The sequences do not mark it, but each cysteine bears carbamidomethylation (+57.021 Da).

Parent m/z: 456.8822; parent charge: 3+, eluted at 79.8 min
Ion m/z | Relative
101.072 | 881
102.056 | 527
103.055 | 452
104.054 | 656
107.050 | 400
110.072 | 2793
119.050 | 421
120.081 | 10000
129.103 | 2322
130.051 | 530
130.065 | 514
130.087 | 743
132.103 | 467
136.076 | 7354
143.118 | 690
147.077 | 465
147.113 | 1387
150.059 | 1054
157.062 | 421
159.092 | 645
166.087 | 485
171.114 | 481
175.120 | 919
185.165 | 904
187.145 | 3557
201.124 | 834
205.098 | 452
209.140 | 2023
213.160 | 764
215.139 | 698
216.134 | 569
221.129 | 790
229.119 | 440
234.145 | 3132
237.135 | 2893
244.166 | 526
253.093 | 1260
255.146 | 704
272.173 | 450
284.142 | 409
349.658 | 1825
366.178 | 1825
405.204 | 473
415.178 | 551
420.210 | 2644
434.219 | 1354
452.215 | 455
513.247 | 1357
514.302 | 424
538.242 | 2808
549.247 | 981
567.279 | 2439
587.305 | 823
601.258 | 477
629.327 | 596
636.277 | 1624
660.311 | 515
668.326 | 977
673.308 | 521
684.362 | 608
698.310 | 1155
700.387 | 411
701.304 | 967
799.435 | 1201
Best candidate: HVWDYTFGESK
ID confidence: very high, 99%
Chemical formula: C64H85N15O19; Precursor error: +7.4 ppm; Bond coverage: 7 of 10; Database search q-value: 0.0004; Species: Nematostella vectensis; Measured neutral mass: 1367.625 Da
Peak labels: 102.056 [imm(E)], 110.072 [imm(H)], 120.081 [imm(F)], 129.103 [y1-18], 130.087 [y1-17], 136.076 [imm(Y)], 147.113 [y1], 159.092 [imm(W)], 205.098 [internal FG], 209.140 [a2], 216.134 [y2-18], 234.145 [y2], 237.135 [b2], 284.142 [y5^2], 405.204 [b3-18], 420.210 [y4], 538.242 [b4], 567.279 [y5], 668.326 [y6], 673.308 [a5], 701.304 [b5]

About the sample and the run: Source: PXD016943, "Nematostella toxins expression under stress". Derived from Nematostella vectensis. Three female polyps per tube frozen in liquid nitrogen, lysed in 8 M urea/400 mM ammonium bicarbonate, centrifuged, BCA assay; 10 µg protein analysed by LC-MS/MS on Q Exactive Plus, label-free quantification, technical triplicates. Conditions of this sample: material: whole polyps (3 females pooled); strain: North Carolina population; treatment: control (20 °C, normal conditions). Digest: trypsin. The method of fragmentation was HCD.